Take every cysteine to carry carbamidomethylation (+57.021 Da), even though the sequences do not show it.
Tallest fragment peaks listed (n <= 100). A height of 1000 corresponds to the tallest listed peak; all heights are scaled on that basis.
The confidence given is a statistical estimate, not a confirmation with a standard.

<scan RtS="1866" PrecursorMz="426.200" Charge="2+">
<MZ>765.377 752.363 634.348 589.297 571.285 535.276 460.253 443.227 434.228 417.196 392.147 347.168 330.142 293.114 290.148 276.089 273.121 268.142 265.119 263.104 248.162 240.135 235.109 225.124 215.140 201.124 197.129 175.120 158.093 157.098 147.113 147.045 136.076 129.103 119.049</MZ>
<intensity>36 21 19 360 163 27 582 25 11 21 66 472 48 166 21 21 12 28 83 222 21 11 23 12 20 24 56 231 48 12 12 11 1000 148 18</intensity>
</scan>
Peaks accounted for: 175.120 y1 +R, 290.148 y2 +D, 347.168 y3 +G, 460.253 y4 +I, 589.297 y5 +E, 752.363 y6 +Y, 263.104 b2 +[Acetyl]-GY, 392.147 b3 +E, 158.093 y1-NH3, 273.121 y2-NH3, 330.142 y3-NH3, 443.227 y4-NH3, 571.285 y5-H2O, 235.109 a2, 417.196 precursor-H2O^2, 265.119 internal-YE-CO, 293.114 internal-YE, 136.076 imm(Y)
ID: [Acetyl]-GYEIGDR
Conf.: 99%
Share of listed intensity explained: 88%; Cleavages seen: 6 of 6; Residues whose order the peaks leave open: none

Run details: The biological material was derived from Homo sapiens. Enzyme used for proteolysis: trypsin. Precursor fragmentation: HCD.